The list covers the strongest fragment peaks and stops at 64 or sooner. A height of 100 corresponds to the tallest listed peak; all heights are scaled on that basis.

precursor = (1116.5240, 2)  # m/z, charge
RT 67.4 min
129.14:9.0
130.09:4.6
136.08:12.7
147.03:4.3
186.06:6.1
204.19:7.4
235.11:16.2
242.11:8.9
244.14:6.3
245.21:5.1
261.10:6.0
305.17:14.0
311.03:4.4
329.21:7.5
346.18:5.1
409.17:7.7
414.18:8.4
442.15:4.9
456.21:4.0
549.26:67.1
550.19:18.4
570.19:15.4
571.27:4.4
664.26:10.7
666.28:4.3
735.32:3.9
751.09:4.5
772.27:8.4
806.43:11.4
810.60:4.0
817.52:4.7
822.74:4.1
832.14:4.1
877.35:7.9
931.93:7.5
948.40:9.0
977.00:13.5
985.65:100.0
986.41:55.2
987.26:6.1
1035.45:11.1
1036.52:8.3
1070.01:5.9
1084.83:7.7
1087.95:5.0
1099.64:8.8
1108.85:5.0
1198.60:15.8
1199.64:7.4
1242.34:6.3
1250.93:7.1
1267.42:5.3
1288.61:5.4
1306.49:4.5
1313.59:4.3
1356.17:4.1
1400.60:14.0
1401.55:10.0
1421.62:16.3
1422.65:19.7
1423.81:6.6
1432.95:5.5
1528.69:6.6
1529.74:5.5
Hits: {"YVPGSSLQSDYSAAAADPFTGK": "99%"}
Modified residues: none
Chemical formula: C99H146N24O35
Calculated mass: 2231.0382 Da
Protein: Phospholipase A-2-activating protein (plaa, Q6GM65)
Residues: 503-524
Assignments: {"985.65": "y20²⁺", "549.26": "y5", "550.19": "y5 13C", "235.11": "a2", "1198.60": "y12", "1400.60": "y14", "305.17": "y3", "806.43": "y8", "1035.45": "y11", "664.26": "y6", "1401.55": "y14 13C", "129.14": "y1-H2O", "948.40": "y10", "1036.52": "y11 13C", "877.35": "y9", "204.19": "y2", "1199.64": "y12 13C", "1528.69": "y15", "186.06": "y2-H2O", "1529.74": "y15 13C", "1267.42": "b12-NH3", "1313.59": "y13", "147.03": "y1", "735.32": "y7"}

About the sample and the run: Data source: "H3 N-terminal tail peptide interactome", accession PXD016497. The sample material stems from Xenopus laevis. Sample conditions: material: egg extract; extract: biotinylated H3.3 N-terminal tail peptide pull-down, streptavidin beads. Proteins were digested with trypsin. MS2 spectra: HCD, acquired on Orbitrap Fusion. Expect fragment mass errors of up to 0.5 m/z.